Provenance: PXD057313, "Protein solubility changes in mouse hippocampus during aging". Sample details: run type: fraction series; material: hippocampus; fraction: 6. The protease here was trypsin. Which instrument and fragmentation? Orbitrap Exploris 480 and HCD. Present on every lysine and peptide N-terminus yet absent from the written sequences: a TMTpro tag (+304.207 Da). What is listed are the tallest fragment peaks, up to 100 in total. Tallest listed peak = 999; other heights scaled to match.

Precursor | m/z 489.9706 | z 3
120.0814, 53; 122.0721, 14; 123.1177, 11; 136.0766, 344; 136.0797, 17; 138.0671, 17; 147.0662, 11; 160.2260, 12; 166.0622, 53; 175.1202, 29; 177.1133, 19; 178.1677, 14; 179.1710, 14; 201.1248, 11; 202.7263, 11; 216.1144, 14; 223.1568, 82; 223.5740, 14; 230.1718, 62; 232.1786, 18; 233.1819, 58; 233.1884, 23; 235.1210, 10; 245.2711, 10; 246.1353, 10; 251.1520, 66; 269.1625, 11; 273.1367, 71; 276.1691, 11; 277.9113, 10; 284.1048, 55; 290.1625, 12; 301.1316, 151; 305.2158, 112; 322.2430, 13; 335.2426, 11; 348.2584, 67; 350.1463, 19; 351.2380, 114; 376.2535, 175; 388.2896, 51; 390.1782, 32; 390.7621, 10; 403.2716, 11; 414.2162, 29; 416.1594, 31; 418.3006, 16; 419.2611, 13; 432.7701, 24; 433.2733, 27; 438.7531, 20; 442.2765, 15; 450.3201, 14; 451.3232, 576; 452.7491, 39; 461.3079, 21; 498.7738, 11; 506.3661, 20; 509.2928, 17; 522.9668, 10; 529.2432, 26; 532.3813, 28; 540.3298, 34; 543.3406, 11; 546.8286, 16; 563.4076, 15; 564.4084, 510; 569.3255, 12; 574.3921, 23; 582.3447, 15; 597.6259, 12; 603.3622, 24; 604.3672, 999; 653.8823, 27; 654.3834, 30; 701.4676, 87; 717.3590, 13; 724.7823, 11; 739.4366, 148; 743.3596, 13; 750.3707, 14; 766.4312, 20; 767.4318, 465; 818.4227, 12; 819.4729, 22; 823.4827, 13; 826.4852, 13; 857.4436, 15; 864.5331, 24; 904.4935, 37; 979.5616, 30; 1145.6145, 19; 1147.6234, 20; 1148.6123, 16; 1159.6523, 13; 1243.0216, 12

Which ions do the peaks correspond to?
451.3232 y1 +K, 564.4084 y2 +L, 701.4676 y3 +H, 351.2380 y3^2+, 864.5331 y4 +Y, 432.7701 y4^2+, 979.5616 y5 +D, 546.8286 y6^2+ +I, 376.2535 b1 +A, 604.3672 b3 +ID, 767.4318 b4 +Y, 904.4935 b5 +H, 452.7491 b5^2+, 509.2928 b6^2+ +L, 348.2584 a1, 739.4366 a4, 223.1568 internal HL-28, 251.1520 internal HL, 273.1367 internal YH-28, 301.1316 internal YH, 414.2162 internal YHL, 416.1594 internal DYH, 529.2432 internal IDYH, 136.0766 imm. Y, 305.2158 intact tag

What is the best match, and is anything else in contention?
AIDYHLK
Est. probability: 99%